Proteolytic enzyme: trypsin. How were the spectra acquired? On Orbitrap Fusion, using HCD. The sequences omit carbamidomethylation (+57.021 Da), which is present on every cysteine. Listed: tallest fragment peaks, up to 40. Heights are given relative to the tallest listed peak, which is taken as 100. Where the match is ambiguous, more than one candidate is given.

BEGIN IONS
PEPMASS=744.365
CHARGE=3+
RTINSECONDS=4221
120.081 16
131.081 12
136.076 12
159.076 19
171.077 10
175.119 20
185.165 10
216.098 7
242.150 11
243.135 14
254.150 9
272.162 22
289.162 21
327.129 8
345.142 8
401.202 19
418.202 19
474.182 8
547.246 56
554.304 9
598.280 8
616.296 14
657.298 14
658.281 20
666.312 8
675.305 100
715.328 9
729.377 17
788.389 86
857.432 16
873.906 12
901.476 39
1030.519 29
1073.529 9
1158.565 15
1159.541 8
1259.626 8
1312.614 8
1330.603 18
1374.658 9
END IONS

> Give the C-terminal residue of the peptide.
Arginine, i.e. R.

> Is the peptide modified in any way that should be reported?
Modifications to report: none.

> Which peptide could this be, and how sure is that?
SALESQLQDTQELLQEENR (firm)

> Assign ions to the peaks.
a2+ = 131.08; b2+ = 159.08; y1+ = 175.12; internal-SQ = 216.10; internal-QL = 242.15; internal-LE = 243.14; b3-H2O+ = 254.15; b3+ = 272.16; y2+ = 289.16; internal-ESQ-H2O = 327.13; internal-ESQ = 345.14; b4+ = 401.20; y3+ = 418.20; internal-DTQE = 474.18; y4+ = 547.25; b6-H2O+ = 598.28; b6+ = 616.30; y5-H2O+ = 657.30; y5-NH3+ = 658.28; y5+ = 675.31; b7+ = 729.38; y6+ = 788.39; b8+ = 857.43; y7+ = 901.48; y8+ = 1030.52; b10+ = 1073.53; y9+ = 1158.57; y10+ = 1259.63; b12-H2O+ = 1312.61; b12+ = 1330.60; y11+ = 1374.66

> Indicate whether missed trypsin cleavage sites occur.
None.

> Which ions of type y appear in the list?
y1, y2, y3, y4, y5, y6, y7, y8, y9, y10 and y11.